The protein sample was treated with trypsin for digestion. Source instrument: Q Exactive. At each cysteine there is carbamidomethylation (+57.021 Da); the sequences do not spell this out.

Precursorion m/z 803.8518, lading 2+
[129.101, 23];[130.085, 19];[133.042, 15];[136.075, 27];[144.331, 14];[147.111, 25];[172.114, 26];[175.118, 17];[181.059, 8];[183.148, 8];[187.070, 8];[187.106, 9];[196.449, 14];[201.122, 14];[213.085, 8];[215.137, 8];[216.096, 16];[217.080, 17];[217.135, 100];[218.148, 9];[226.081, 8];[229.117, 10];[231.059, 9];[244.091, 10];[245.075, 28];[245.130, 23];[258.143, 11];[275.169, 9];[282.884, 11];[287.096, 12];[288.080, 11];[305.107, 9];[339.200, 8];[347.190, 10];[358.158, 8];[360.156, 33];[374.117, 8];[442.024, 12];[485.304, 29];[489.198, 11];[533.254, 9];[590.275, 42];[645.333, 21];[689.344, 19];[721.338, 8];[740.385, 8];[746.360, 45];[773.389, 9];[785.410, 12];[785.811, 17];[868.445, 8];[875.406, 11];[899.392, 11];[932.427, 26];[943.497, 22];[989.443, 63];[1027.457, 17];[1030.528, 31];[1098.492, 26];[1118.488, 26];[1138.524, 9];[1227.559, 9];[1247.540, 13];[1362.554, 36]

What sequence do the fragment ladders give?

The precursor at m/z 803.8518, charge 2+, has a neutral mass of 1605.689 Da.

From a start of water plus a proton (19.018), the y ions read from the C-terminal end:
y1 147.111: +128.093 = K
y2 218.148: +71.037 = A
y3 347.190: +129.042 = E
y(n) 533.254: +186.064 = a gap that could be W, or A + D, or E + G
y(n) 590.275: +57.021 = G
y(n) 689.344: +99.069 = V
y(n) 746.360: +57.016 = G
y(n) 875.406: +129.046 = E
y(n) 932.427: +57.021 = G
y(n) 989.443: +57.016 = G
y(n) 1118.488: +129.045 = E
y(n) 1247.540: +129.052 = E
y(n) 1362.554: +115.014 = D
From the end of the y ladder to the whole peptide (MH+): 244.14 = a gap that could be L/I + M

With a proton (1.007) as the starting point, the b ladder from the N-terminus reads:
b2 245.130: +244.123 = a gap that could be F + P, or L/I + M
b3 360.156: +115.026 = D
b4 489.198: +129.042 = E

The steps fix [gap 244.123]DEEGGEGVG[gap 186.064]EAK, where a mass stands for residues that they leave open.

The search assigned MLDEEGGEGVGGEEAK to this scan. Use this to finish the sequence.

244.123 = ML (calculated 244.125)
186.064 = GE (calculated 186.064)
Its calculated mass is 1605.683 Da, and the precursor gives 1605.689.

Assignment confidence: 0.99
Assigned peaks:
147.111 → y1 +K
218.148 → y2 +A
347.190 → y3 +E
533.254 → y5 +GE
590.275 → y6 +G
689.344 → y7 +V
746.360 → y8 +G
875.406 → y9 +E
932.427 → y10 +G
989.443 → y11 +G
1118.488 → y12 +E
1247.540 → y13 +E
1362.554 → y14 +D
245.130 → b2 +ML
360.156 → b3 +D
489.198 → b4 +E
129.101 → y1-H2O
130.085 → y1-NH3
201.122 → y2-NH3
217.135 → a2
187.070 → int. EG
217.080 → int. DE-CO
226.081 → int. EGG-H2O
229.117 → int. LD
244.091 → int. EGG
245.075 → int. DE
358.158 → int. LDE
374.117 → int. DEE